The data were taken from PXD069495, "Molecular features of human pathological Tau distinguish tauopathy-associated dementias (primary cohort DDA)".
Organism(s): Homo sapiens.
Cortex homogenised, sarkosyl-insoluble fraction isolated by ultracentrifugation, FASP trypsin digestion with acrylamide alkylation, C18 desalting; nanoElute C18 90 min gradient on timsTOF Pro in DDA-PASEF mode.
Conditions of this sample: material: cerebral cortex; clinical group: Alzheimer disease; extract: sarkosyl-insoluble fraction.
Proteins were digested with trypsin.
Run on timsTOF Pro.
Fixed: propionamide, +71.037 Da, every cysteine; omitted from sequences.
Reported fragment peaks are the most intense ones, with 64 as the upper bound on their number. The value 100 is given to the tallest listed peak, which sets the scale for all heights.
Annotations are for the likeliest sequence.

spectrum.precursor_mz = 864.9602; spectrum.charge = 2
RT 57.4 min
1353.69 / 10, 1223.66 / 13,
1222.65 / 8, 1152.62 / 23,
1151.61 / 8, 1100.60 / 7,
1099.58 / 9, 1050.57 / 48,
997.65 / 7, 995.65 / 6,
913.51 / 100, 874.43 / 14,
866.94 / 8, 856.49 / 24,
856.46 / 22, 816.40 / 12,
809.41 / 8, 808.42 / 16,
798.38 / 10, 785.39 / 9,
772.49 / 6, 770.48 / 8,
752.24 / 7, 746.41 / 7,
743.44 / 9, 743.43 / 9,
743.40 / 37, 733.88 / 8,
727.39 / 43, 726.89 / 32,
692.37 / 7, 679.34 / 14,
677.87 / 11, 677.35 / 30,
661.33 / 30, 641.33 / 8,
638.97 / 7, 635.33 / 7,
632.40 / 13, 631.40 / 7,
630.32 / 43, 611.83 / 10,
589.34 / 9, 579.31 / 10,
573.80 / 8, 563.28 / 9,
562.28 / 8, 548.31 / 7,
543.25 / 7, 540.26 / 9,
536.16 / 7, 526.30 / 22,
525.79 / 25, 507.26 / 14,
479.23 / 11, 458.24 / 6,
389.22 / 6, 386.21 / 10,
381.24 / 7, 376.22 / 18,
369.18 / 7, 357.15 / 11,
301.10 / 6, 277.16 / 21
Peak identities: y6 at 630.32, y7 at 743.40, y8 at 856.49, y9 at 913.51, y10 at 1050.57, y10 2+ at 525.79, y11 at 1151.61, y12 at 1222.65, y12 2+ at 611.83, y13 at 1353.69, y13 2+ at 677.35, y14 2+ at 726.89, y15 2+ at 808.42, b2 at 277.16, b3 at 376.22, b4 at 507.26, b6 at 679.34, b7 at 816.40, b10 at 1099.58, b6-H2O at 661.33, b7-H2O at 798.38, p-NH3 2+ at 856.46, y14 2+ isotope at 727.39
Peptide: IYVMATHGILSAEAPR
Probability correct: 0.99
PTMs: none
Elemental formula: C77H125N21O22S
Theoretical neutral mass: 1727.9029 Da
Precursor error: +1.7 ppm
Taxon: Homo sapiens
Observed mass: 1727.906 Da
Residues the ladder does not order: S11-R16